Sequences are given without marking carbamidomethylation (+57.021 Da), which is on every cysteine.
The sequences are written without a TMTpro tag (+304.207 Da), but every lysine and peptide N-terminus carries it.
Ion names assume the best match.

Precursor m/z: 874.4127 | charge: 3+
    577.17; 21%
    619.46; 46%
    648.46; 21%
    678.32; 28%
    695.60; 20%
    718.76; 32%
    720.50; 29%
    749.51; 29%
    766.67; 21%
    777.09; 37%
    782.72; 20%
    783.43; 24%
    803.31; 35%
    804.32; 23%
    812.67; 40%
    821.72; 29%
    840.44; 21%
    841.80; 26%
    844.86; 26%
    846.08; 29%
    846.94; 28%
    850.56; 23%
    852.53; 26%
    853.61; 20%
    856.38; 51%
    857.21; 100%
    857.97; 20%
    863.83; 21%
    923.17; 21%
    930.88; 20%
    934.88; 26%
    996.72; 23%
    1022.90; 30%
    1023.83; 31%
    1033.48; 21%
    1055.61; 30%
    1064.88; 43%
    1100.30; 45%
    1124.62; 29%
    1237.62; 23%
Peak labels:
ion	m/z
y5+	577.17
y6+	678.32
y13++	749.51
y16++	930.88
b6+	996.72
b7+	1124.62
b8+	1237.62
b11++	777.09
b12++	850.56
b15++	1022.90
b17-H2O++	1100.30
Suggested sequence: NTEISFQLGEEFDETTADDR (90%)
Molecular formula: C105[13C]7H170N26[15N]2O44
Calculated mass: 2620.2101 Da
Backbone bonds with an ion: 8 of 19
Residues whose order the peaks leave open: N1-I4, S5-F6, G9-E11, D13-E14, T16-R20

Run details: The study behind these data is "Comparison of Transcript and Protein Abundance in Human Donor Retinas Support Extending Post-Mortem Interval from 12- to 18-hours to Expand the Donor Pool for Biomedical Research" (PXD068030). The biological material was derived from Homo sapiens. Sample conditions: material: retina (macular punch inferior to fovea); mixed in multiplex: post-mortem interval 12 h and 18 h, 7 donors; fraction: high pH fraction 17% acetonitrile. The sample was digested using trypsin. Spectra were recorded on Orbitrap Eclipse using CID fragmentation. Expect fragment mass errors of up to 0.5 m/z.